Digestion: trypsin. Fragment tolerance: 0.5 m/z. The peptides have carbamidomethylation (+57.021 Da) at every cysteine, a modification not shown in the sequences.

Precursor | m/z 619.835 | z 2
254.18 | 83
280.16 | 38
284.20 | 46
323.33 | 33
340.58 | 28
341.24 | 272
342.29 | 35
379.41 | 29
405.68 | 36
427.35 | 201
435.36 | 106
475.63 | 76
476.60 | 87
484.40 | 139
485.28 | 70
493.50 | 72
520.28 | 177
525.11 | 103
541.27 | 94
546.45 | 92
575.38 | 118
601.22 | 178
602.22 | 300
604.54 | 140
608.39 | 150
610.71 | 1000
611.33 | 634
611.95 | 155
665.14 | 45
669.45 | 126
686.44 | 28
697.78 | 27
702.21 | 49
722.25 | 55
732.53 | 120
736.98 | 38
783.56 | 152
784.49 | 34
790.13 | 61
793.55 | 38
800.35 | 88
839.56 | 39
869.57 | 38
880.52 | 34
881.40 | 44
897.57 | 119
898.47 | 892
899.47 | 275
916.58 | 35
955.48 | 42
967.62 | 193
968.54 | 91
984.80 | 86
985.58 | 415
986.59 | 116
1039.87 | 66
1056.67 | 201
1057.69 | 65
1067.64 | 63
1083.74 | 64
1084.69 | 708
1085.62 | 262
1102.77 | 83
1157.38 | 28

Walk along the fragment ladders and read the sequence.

The precursor ion (m/z 619.835, charge 2+) has a neutral mass of 1237.655 Da.

b series, read from the N-terminus, beginning at a proton (1.007):
b(n) 280.16: +279.15 = residues not identified by this step
b(n) 427.35: +147.19 = F
b(n) 541.27: +113.92 = N
b(n) 669.45: +128.18 = K/Q
b(n) 783.56: +114.11 = N
b(n) 898.47: +114.91 = D
b(n) 985.58: +87.11 = S
b(n) 1084.69: +99.11 = V
Taking water and the last b ion from MH+ leaves 135.96 = residues not identified by this step

Partial sequence: (279.15 Da)FN(K/Q)NDSV(135.96 Da).

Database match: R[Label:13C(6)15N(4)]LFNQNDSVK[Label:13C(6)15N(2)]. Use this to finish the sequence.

R[Label:13C(6)15N(4)]L weighs 279.193, for the gap of 279.15.
K[Label:13C(6)15N(2)] weighs 136.109, for the gap of 135.96.
Total: 1237.653 Da calculated, 1237.655 Da from the precursor.

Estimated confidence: 0.99
What each peak is:
* 610.71 = precursor-18^2
* 898.47 = b7
* 1084.69 = b9
* 985.58 = b8
* 899.47 = b7 13C
* 341.24 = y3
* 1085.62 = b9 13C
* 427.35 = b3
* 967.62 = b8-18
* 783.56 = b6
* 669.45 = b5
* 986.59 = b8 13C
* 541.27 = b4
* 254.18 = y2
* 1067.64 = b9-17
* 881.40 = b7-17
* 280.16 = b2
* 784.49 = b6 13C
* 880.52 = b7-18
* 323.33 = y3-18